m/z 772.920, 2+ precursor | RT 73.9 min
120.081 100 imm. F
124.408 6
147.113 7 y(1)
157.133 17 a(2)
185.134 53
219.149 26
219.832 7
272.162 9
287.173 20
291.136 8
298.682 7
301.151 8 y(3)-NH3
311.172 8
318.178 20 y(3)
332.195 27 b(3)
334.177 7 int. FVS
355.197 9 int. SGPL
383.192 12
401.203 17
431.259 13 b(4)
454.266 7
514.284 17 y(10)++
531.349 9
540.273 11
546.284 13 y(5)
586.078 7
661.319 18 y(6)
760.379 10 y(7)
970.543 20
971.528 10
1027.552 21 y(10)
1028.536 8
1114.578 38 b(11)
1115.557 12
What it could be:
  IAFVSGPLVDDINGK (prob. 99%)
Elemental formula: C70H113N17O22
Calculated mass: 1543.8246 Da
Explained intensity: 56%
Backbone bonds with an ion: 9 of 14
Protein match: Catabolite control protein A (ccpA, A0A0H2URS9)
Location: 183-197
Taxon: Streptococcus pneumoniae
Neutral mass: 1543.825 Da

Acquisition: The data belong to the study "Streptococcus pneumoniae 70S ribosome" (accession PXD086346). Sample: Streptococcus pneumoniae TIGR4. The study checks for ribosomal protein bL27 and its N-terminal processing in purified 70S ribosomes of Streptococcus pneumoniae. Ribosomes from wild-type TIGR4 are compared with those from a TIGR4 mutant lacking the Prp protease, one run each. Purified 70S ribosomes were lysed in LDS buffer with nuclease. 20 µg of protein was run partway into a 10% Bis-Tris gel and Coomassie stained. Each lane was cut into three slices and digested with trypsin. LC-MS/MS on a Q Exactive HF. The sample: strain: TIGR4; material: purified 70S ribosome; extract: in-gel trypsin digest, three gel slices. Cleaved with trypsin. MS/MS acquired on Q Exactive HF.